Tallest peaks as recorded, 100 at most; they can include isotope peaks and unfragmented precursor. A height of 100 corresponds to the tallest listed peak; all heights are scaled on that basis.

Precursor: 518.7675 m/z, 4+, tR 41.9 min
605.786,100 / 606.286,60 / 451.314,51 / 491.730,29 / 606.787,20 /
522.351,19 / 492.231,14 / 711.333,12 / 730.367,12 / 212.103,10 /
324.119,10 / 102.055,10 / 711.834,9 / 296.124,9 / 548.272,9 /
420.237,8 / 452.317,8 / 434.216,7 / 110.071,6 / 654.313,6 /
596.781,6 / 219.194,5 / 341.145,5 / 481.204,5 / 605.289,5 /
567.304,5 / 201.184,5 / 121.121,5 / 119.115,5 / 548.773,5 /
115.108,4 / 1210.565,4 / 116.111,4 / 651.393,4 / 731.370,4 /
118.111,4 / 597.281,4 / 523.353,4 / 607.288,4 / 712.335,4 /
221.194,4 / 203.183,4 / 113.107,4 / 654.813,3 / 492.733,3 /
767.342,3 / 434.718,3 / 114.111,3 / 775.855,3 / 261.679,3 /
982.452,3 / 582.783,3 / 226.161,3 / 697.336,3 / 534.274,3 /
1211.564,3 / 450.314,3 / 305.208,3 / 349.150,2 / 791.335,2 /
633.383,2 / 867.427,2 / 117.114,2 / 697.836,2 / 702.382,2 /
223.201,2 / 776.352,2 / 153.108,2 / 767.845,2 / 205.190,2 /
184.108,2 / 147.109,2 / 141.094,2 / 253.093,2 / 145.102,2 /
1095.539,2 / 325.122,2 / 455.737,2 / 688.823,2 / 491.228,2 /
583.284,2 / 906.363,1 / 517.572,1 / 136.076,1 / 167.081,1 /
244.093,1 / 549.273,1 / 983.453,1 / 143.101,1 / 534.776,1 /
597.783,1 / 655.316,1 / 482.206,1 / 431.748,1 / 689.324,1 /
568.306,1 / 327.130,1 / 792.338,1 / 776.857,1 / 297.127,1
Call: [+304.2054]-DFYHDLDPNEAK[+304.2054] - almost certain, 99%
Chemical formula: C79[13C]14H138N22[15N]2O29; Mass error: -3.0 ppm; Bonds covered: 11 of 11; Measured neutral mass: 2071.041 Da
Ions assigned:
m/z 605.786: b7++
m/z 606.286: b7++ iso1
m/z 451.314: y1
m/z 491.730: b5++
m/z 606.787: b7++ iso2
m/z 522.351: y2
m/z 492.231: b5++ iso1
m/z 711.333: b9++
m/z 730.367: b3
m/z 212.103: int. PN
m/z 102.055: imm. E
m/z 711.834: b9++ iso1
m/z 548.272: b6++
m/z 420.237: b1
m/z 452.317: y1 iso1
m/z 434.216: b4++
m/z 110.071: imm. H
m/z 654.313: b8++
m/z 596.781: b7-H2O++
m/z 341.145: int. PNE
m/z 481.204: int. HDLD
m/z 567.304: b2
m/z 121.121: reporter
m/z 119.115: reporter
m/z 548.773: b6++ iso1
m/z 115.108: reporter
m/z 1210.565: b7
m/z 116.111: reporter
m/z 651.393: y3
m/z 731.370: b3 iso1
m/z 118.111: reporter
m/z 597.281: b7-H2O++ iso1
m/z 523.353: y2 iso1
m/z 607.288: b7++ iso3
m/z 712.335: b9++ iso2
m/z 113.107: reporter
m/z 654.813: b8++ iso1
m/z 492.733: b5++ iso2
m/z 767.342: b10-NH3++
m/z 434.718: b4++ iso1
m/z 114.111: reporter
m/z 775.855: b10++
m/z 261.679: y2++
m/z 982.452: b5
m/z 226.161: y1++
m/z 1211.564: b7 iso1
m/z 305.208: cleaved tag
m/z 633.383: y3-H2O
m/z 867.427: b4
m/z 117.114: reporter
m/z 702.382: a3
m/z 776.352: b10++ iso1
m/z 767.845: b10-NH3++ iso1
m/z 184.108: int. PN-CO
m/z 253.093: int. HD
m/z 1095.539: b6
m/z 136.076: imm. Y
m/z 244.093: int. NE
m/z 549.273: b6++ iso2
m/z 983.453: b5 iso1
m/z 597.783: b7-H2O++ iso2
m/z 655.316: b8++ iso2
m/z 482.206: int. HDLD iso1
m/z 431.748: y5++
m/z 568.306: b2 iso1
m/z 327.130: int. DPN
m/z 776.857: b10++ iso2

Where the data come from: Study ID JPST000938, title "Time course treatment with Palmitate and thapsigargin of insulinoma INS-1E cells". The analysed material came from Rattus rattus. Sample conditions: material: INS-1E insulinoma cells; strain: INS-1E. Digestion enzyme: trypsin. Fragmentation by HCD; spectra measured on LTQ Orbitrap Velos.